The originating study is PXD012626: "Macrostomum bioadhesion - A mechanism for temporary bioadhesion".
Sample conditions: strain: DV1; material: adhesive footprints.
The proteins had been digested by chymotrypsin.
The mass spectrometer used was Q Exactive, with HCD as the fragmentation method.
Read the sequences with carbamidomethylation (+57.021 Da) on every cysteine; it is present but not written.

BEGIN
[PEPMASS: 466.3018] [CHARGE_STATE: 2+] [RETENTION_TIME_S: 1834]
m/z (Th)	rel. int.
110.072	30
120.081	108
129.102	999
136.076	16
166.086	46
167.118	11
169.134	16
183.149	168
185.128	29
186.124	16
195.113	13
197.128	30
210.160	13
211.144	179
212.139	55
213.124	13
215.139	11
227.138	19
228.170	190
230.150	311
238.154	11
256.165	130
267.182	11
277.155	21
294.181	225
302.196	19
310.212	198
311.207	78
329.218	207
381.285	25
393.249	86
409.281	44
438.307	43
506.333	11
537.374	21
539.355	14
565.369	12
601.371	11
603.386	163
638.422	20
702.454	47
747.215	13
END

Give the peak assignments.
y1 +F 166.086, y2 +K 294.181, y3 +V 393.249, y4 +I 506.333, y5 +P 603.386, y5^2+ 302.196, y6 +V 702.454, b2 +TK 230.150, b3 +V 329.218, b5 +PI 539.355, b6 +V 638.422, y2-NH3 277.155, b2-H2O 212.139, b2-NH3 213.124, b3-H2O 311.207, int VPI 310.212, int VPIV 409.281, int KVPI 438.307, immonium F 120.081

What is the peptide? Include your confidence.
TKVPIVKF, probability 99%

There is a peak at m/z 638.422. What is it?
The peak at m/z 638.422 comes from b6, that is, the first 6 residues (TKVPIV), charge 1+.

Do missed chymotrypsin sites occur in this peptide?
Count: 0.

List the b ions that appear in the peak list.
b2, b3, b5 and b6.